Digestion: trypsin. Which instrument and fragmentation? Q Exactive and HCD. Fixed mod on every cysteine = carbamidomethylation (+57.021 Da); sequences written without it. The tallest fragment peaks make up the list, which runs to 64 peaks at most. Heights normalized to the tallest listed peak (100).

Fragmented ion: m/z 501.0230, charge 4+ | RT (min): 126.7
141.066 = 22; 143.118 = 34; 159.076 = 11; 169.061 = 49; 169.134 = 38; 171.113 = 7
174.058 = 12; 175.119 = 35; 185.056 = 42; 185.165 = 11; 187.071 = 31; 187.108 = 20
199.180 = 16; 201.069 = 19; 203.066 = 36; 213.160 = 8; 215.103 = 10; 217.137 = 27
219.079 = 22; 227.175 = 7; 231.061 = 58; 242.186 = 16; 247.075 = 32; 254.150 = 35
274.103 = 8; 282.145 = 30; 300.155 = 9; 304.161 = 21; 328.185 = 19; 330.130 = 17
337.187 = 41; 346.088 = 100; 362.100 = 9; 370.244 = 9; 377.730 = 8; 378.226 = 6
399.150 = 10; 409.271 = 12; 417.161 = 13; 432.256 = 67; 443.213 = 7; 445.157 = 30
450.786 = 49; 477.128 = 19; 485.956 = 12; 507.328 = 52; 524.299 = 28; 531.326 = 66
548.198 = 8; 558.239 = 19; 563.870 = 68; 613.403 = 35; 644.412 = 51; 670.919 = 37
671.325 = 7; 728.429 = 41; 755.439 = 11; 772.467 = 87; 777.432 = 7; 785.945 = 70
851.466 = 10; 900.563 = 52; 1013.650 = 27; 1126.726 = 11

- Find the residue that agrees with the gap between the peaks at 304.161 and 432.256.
  Gap of 128.095 observed, consistent with residue mass 128.095 for lysine (K).

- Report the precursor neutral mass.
  2000.063 Da, the result of (m/z minus 1.00728) times 4.

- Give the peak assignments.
    175.12 y1 +R
  304.16 y2 +E
  432.26 y3 +K
  531.33 y4 +V
  644.41 y5 +I
  772.47 y6 +Q
  900.56 y7 +K
  450.79 y7++
  1013.65 y8 +L
  507.33 y8++
  1126.73 y9 +L
  563.87 y9++
  613.40 y10++ +V
  409.27 y10+++
  670.92 y11++ +D
  728.43 y12++ +D
  485.96 y12+++
  785.95 y13++ +D
  524.30 y13+++
  851.47 y14++ +M
  187.07 b2 +EG
  300.16 b3 +L
  755.44 y6-NH3
  377.73 y6-H2O++
  378.23 y6-NH3++
  777.43 y13-NH3++
  169.06 b2-H2O
  282.15 b3-H2O
  159.08 a2
  143.12 int GL-CO
  171.11 int GL
  185.17 int VL-CO
  187.11 int DV-CO
  199.18 int LL-CO
  203.07 int DD-CO
  213.16 int VL
  215.10 int DV
  219.08 int MD-CO
  227.18 int LL
  231.06 int DD
  242.19 int LK
  247.08 int MD
  328.19 int DVL
  330.13 int DDV
  346.09 int DDD
  362.10 int MDD
  370.24 int LKQ
  443.21 int DDVL
  445.16 int DDDV
  477.13 int MDDD

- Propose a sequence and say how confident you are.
  EGLMDDDVLLKQIVKER [almost certain]

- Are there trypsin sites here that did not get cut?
  The missed-cleavage count is 2, with no cut after K11 and K15.

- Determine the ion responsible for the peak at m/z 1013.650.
  The identity of the m/z 1013.650 peak is y8: the last 8 residues (LKQIVKER), charge 1+.

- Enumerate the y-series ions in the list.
  y1, y2, y3, y4, y5, y6, y7, y8, y9, y10, y11, y12, y13 and y14.